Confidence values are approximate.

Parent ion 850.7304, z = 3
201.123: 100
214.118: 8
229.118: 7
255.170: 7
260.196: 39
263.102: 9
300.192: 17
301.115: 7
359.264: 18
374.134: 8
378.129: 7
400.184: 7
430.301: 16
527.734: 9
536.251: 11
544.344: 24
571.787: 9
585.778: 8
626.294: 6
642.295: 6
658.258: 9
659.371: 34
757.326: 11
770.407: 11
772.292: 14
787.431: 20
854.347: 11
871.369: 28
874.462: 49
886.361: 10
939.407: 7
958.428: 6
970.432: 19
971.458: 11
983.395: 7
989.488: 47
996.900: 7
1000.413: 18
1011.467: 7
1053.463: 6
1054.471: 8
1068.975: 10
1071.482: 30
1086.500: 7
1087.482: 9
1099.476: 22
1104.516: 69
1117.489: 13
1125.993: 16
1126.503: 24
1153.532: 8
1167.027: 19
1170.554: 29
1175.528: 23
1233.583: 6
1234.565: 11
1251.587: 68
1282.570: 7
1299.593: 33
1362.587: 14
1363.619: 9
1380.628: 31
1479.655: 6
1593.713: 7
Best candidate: SIVNN[Deamidated]GHSFNVEFDDSQDNAVLK, probability 0.95
Mods: deamidation on N5
Chemical formula: C109H164N30O41
Calculated mass: 2549.1670 Da
Precursor error: +0.9 ppm
Explained intensity: 78%
Bonds covered: 16 of 22
Precursor neutral mass: 2549.169 Da
Residues whose order the peaks leave open: S1-I2, G6-N10, L22-K23
Fragment annotation: b2 = 201.123; internal VN = 214.118; internal VE = 229.118; y2 = 260.196; internal FD = 263.102; b3 = 300.192; internal DNA = 301.115; y3 = 359.264; internal FDD = 378.129; internal DNAV = 400.184; y4 = 430.301; b10-NH3^2 = 527.734; b10^2 = 536.251; y5 = 544.344; b11^2 = 585.778; y11^2 = 626.294; y6 = 659.371; y7-NH3 = 770.407; y7 = 787.431; y8 = 874.462; y9 = 989.488; y18^2 = 1011.467; b10-H2O = 1053.463; b10-H2O+i = 1054.471; y19^2 = 1068.975; b10 = 1071.482; y10-H2O = 1086.500; y10-NH3 = 1087.482; y10 = 1104.516; y20-NH3^2 = 1117.489; y20^2 = 1125.993; y20^2+i = 1126.503; b11-NH3 = 1153.532; y21-NH3^2 = 1167.027; b11 = 1170.554; y21^2 = 1175.528; y11-H2O = 1233.583; y11-NH3 = 1234.565; y11 = 1251.587; b12-NH3 = 1282.570; b12 = 1299.593; y12 = 1380.628

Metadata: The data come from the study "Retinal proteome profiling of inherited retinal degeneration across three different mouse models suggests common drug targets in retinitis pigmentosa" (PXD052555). Source organism: Mus musculus. The sample was digested using trypsin. Acquisition: HCD on Q Exactive.